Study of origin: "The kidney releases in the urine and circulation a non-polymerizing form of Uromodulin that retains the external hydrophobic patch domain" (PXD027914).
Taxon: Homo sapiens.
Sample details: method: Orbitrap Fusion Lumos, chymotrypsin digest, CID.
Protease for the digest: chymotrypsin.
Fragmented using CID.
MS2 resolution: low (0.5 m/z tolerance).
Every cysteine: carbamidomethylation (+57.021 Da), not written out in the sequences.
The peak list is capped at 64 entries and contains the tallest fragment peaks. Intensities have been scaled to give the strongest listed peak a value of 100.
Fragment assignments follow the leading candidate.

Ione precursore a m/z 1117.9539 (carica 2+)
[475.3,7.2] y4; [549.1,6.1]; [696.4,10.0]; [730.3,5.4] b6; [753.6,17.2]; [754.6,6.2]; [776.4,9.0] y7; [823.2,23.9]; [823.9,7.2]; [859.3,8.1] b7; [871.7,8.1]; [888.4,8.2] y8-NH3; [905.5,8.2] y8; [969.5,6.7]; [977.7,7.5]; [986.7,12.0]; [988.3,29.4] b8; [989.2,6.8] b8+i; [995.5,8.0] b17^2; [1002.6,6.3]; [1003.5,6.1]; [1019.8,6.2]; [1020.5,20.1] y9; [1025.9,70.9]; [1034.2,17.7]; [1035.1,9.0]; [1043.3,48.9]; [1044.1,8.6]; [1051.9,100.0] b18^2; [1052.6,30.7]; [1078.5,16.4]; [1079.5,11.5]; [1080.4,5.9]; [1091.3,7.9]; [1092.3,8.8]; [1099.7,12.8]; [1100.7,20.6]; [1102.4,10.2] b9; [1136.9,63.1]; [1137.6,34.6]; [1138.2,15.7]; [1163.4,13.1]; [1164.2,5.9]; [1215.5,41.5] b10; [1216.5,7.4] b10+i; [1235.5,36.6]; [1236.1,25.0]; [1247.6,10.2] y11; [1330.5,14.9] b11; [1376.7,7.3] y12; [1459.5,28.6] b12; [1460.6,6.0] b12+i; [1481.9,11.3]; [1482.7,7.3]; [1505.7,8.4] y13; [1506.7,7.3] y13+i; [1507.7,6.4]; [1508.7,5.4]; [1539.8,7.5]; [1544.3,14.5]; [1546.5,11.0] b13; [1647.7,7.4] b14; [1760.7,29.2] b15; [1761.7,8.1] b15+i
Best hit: HTM[Oxidation]DDNEENLDESTIDNLN, very strong, 99%
PTMs: oxidation on M3; Calculated monoisotopic mass: 2233.8917 Da; Intensity explained: 39%; From protein: Glutaminyl-peptide cyclotransferase (QPCT, Q16769); Cleavage: one end was not made by the enzyme; Order not fixed by the main ion series: H1-N6, D16-N17